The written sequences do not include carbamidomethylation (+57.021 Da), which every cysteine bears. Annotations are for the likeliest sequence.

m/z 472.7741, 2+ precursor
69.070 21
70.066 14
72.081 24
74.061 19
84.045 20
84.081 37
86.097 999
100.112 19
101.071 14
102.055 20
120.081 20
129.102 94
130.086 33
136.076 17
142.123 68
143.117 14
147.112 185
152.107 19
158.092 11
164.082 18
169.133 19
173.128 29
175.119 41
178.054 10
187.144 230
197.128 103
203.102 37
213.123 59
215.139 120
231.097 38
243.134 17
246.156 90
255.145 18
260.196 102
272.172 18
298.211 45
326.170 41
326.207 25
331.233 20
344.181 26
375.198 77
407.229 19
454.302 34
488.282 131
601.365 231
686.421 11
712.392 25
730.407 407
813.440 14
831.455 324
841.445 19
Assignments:
ion	m/z
y_1 +R	175.119
y_2 +A	246.156
y_3 +E	375.198
y_4 +L	488.282
y_5 +L	601.365
y_6 +E	730.407
y_7 +T	831.455
b_2 +IT	215.139
b_3 +E	344.181
y_1-NH3	158.092
y_6-H2O	712.392
y_7-H2O	813.440
y_7-H2O(2+)	407.229
b_2-H2O	197.128
b_3-H2O	326.170
a_2	187.144
int. TE-CO	203.102
int. TE	231.097
int. EL	243.134
imm. T	74.061
imm. E-H2O	84.045
imm. L/I	86.097
imm. E	102.055
Match: ITELLEAR, almost certain
Formula: C41H73N11O14 | Calculated monoisotopic mass: 943.5338 Da | Precursor mass error: -0.2 ppm | Bonds covered: 7 of 7 | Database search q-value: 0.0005 | From protein: DNA-directed RNA polymerase subunit beta' (rpoC, A5FIJ4) | Location: 1148-1155 | Taxon: Flavobacterium johnsoniae

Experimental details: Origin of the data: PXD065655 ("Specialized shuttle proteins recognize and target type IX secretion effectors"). Material from Flavobacterium johnsoniae was analysed. Experimental condition: strain: CJ1827 (streptomycin-resistant derivative of ATCC 17061); material: cell lysate; medium: Casitone Yeast Extract (CYE); extract: anti-GFP co-immunoprecipitation after DSSO cross-linking. The sample was digested using trypsin. The mass spectrometer was Q Exactive Plus. Fragment m/z values are singly charged equivalents where a charge could be assigned, and as recorded otherwise.